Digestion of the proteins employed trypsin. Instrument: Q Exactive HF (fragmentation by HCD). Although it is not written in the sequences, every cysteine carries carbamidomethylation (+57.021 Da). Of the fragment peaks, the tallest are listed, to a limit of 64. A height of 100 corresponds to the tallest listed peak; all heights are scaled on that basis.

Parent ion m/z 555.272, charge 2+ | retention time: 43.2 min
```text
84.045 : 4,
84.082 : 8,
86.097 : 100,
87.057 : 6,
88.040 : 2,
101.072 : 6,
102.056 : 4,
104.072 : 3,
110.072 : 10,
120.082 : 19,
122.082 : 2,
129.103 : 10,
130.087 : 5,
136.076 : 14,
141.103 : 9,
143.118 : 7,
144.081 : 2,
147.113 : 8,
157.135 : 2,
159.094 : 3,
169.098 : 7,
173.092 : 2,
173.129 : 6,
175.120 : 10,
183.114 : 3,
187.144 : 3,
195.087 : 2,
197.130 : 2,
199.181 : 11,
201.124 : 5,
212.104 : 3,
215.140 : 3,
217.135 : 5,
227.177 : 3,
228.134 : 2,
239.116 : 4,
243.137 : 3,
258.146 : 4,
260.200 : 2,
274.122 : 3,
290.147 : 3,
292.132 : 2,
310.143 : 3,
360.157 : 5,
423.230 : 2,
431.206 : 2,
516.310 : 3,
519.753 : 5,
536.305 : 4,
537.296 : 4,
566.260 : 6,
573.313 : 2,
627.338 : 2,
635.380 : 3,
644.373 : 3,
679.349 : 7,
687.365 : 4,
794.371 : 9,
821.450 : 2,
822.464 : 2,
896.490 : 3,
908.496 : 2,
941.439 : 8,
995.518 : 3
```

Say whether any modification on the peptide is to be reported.
Yes, record deamidation on N8.

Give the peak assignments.
y(1) = 175.120, y(2) = 290.147, y(4) = 566.260, y(5) = 679.349, y(6) = 794.371, y(7) = 941.439, y(8)^2 = 519.753, b(2) = 169.098, a(2) = 141.103, internal PFD = 360.157, immonium E-18 = 84.045, immonium L/I = 86.097, immonium D = 88.040, immonium E = 102.056, immonium F = 120.082

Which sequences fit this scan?
1) APFDLFEN[Deamidated]R - 0.99

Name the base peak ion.
m/z 86.097 is assigned as immonium L/I, that is, the immonium ion of leucine or isoleucine.